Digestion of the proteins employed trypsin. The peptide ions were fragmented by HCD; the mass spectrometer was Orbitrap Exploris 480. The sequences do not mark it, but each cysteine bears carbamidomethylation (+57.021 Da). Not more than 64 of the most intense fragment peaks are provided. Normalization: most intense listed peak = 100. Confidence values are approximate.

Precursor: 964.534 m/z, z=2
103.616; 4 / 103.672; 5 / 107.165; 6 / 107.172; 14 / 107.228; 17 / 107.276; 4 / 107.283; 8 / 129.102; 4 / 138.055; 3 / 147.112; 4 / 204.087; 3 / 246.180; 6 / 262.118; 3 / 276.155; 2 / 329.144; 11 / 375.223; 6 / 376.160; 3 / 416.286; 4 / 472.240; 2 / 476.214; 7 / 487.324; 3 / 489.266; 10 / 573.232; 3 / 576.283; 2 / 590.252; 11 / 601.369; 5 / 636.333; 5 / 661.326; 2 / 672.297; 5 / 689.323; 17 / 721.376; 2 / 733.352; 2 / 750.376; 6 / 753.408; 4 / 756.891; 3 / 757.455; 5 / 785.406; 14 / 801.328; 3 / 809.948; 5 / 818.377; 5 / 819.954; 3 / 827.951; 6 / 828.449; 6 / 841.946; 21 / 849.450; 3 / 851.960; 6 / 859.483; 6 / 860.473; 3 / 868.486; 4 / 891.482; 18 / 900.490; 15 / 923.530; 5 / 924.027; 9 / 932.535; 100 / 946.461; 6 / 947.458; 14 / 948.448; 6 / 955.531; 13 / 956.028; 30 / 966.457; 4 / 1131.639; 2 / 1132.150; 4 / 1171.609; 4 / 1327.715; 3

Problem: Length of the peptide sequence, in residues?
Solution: Number of residues: 18.

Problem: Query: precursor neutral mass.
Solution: The calculation (m/z − 1.00728) × 2 returns 1927.053 Da.

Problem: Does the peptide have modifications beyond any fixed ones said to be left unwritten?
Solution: Yes, report oxidation on M4.

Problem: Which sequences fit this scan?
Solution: KPGM[Oxidation]TREELIGVNAGIVK, probability 0.99

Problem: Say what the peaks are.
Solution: y1-H2O (129.10), y1 (147.11), y2 (246.18), y4 (416.29), y5 (487.32), y6 (601.37), b13^2 (721.38), b14^2 (756.89), y8 (757.46), b15^2 (785.41), b16^2 (841.95), y16^2 (851.96), y17-CH4SO^2 (868.49), b17^2 (891.48), y17^2 (900.49), p-CH4SO^2 (932.54), p-H2O^2 (955.53), p-NH3^2 (956.03), b10 (1171.61)

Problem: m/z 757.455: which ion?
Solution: The identity of the m/z 757.455 peak is y8: the last 8 residues (GVNAGIVK), charge 1+.